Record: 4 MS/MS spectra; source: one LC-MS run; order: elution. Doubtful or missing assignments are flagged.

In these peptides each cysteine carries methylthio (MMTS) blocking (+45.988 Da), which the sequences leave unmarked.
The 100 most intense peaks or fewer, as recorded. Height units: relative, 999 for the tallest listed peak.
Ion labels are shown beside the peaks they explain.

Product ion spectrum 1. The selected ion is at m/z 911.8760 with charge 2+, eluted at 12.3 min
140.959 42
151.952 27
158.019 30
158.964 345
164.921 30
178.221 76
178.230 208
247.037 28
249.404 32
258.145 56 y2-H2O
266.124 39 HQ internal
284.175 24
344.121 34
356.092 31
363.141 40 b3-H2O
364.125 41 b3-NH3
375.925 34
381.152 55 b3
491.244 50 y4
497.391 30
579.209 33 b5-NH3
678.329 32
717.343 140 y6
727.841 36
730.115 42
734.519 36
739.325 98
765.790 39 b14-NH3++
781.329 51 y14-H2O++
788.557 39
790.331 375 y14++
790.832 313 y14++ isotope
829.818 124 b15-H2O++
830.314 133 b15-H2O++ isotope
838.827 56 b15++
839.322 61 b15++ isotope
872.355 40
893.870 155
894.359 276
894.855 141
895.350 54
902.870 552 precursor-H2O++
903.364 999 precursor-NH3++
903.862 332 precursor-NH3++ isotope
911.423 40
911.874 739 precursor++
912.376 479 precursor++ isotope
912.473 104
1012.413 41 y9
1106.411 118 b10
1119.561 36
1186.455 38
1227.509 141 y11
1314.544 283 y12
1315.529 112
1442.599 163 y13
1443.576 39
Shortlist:
- QDHQSSQSGEPESQEK, carrying a sodium ion in place of a proton (+21.982 Da) at an undetermined site (confidence 0.90)

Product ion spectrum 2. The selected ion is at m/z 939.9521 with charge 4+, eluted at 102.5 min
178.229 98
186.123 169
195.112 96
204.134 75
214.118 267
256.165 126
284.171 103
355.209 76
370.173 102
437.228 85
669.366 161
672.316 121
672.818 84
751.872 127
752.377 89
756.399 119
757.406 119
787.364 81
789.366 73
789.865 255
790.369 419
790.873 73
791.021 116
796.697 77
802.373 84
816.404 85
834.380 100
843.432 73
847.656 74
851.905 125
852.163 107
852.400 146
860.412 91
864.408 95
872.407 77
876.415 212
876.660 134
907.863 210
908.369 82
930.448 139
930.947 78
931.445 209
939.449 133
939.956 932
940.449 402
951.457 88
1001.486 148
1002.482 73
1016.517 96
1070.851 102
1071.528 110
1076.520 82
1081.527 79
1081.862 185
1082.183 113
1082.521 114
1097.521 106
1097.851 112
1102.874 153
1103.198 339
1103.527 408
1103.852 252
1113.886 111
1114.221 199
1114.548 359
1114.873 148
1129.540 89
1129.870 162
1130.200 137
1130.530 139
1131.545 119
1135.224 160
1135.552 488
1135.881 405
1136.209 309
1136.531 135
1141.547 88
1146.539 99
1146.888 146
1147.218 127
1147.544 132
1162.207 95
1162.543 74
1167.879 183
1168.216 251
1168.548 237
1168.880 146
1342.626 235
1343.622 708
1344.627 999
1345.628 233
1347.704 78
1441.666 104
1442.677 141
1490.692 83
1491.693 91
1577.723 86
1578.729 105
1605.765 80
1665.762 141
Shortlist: no reliable match

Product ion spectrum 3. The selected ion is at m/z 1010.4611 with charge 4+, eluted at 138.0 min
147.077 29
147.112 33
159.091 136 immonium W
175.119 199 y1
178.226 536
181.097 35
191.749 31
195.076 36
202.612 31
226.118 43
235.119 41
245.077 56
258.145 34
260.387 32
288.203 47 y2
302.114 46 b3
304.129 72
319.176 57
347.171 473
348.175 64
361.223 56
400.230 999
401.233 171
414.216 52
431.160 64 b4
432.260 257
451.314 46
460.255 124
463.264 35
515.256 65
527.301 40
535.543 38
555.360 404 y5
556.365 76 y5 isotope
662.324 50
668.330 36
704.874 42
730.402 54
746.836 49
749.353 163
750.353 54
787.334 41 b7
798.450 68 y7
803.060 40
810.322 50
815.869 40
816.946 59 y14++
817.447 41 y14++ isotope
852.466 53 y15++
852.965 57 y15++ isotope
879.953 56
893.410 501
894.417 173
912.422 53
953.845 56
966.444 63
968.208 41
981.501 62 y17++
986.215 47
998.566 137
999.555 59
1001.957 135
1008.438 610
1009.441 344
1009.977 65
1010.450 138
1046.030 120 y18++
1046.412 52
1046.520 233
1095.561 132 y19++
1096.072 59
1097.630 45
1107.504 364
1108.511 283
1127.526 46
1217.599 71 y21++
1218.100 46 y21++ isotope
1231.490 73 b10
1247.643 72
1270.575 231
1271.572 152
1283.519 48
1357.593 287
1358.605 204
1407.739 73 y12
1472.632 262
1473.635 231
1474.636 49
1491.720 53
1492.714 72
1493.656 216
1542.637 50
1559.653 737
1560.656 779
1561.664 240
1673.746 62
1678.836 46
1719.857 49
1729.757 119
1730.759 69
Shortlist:
- MP(ox)GEVQEEEWDEEDEVEEEAPKPDHFIQDPAVLR at M+1 (confidence 0.60)
- M(ox)PGEVQEEEWDEEDEVEEEAPKPDHFIQDPAVLR at M+1 (confidence 0.30)
The peaks do not settle the modification site.

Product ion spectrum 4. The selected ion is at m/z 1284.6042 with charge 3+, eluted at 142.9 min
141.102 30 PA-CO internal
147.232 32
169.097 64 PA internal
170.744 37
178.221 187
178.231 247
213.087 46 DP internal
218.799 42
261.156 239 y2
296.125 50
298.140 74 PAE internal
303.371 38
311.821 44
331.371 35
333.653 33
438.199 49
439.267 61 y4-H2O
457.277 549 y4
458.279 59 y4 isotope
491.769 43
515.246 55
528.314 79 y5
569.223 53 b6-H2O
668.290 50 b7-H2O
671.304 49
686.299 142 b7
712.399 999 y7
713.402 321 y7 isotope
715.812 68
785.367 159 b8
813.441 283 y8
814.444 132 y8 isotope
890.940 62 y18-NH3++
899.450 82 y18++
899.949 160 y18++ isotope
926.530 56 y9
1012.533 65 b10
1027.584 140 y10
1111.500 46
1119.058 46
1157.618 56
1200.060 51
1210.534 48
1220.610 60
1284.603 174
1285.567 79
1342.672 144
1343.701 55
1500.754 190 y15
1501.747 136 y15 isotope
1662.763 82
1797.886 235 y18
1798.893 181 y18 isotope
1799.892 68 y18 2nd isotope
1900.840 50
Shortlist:
- GDPDTTVVKVEFDEEFSGTPAEGTGEETLTPSAPVNK at M+1 (confidence 0.90)

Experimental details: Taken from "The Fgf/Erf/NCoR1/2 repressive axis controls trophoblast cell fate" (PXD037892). The sample was obtained from Mus musculus. Anti-FLAG M2 co-immunoprecipitation from nuclear extracts of Tbl1x-3xFlag trophoblast stem cells; on-bead trypsin/LysC digestion; nano RSLC coupled to Orbitrap Fusion Lumos or Q Exactive HF. Conditions of this sample: strain: TSGFP trophoblast stem cell line; material: trophoblast stem cells; genotype: Tbl1x-3xFlag overexpression; treatment: PD0325901; dose: 3 µM; extract: anti-FLAG co-immunoprecipitation of nuclear extract, on-bead digest; method: Orbitrap Fusion Lumos. Digested with trypsin. Fragmentation was carried out by HCD.